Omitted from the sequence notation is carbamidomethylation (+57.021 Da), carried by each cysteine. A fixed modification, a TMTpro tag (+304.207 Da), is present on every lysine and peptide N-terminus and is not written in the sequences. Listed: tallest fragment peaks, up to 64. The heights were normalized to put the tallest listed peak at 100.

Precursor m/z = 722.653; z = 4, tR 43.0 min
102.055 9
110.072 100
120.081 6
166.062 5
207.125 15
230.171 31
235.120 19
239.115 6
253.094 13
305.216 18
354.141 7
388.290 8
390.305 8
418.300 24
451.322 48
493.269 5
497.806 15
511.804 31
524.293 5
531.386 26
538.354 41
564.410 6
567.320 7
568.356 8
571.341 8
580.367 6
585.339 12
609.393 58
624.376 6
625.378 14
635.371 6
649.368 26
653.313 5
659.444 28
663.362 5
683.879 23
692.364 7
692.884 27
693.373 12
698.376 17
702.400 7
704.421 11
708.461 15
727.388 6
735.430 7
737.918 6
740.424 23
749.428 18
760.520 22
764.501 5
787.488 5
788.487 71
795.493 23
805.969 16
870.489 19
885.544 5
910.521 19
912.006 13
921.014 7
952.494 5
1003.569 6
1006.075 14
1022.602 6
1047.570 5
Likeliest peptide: ILQEPHFQSLLETHDSVASK
Confidence: 99%
Other candidates: none
Chemical formula: C117[13C]14H209N29[15N]4O39
Theoretical neutral mass: 2886.5737 Da
Cleavages seen: 19 of 19
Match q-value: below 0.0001
From protein: MAGUK p55 subfamily member 2 (Mpp2, Q9WV34)
Location: 94-113
Precursor neutral mass: 2886.583 Da
What each peak is: 102.055 (Imm-E); 110.072 (Imm-H); 120.081 (Imm-F); 207.125 (int(PH-CO)); 235.120 (int(PH)); 239.115 (int(TH)); 253.094 (int(HD)); 305.216 (tag ion); 354.141 (int(THD)); 390.305 (a1); 418.300 (b1); 451.322 (y1); 511.804 (b6^2); 524.293 (y7^2); 531.386 (b2); 538.354 (y2); 585.339 (b7^2); 609.393 (y3); 649.368 (b8^2); 659.444 (b3); 683.879 (b9-H2O^2); 692.884 (b9^2); 698.376 (b15^3); 708.461 (y4); 727.388 (b16^3); 740.424 (b10-H2O^2); 749.428 (b10^2); 788.487 (b4); 795.493 (y5); 805.969 (b11^2); 870.489 (b12^2); 885.544 (b5); 910.521 (y6); 912.006 (b13-H2O^2); 921.014 (b13^2); 1022.602 (b6)

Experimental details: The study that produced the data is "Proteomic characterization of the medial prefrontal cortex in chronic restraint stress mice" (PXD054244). Species of origin: Mus musculus. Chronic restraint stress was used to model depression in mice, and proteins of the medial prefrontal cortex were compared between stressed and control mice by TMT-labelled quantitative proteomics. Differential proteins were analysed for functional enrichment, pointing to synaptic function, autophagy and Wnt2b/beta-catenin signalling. Conditions of this sample: material: medial prefrontal cortex. Protease used: trypsin. The data come from Orbitrap Fusion Lumos.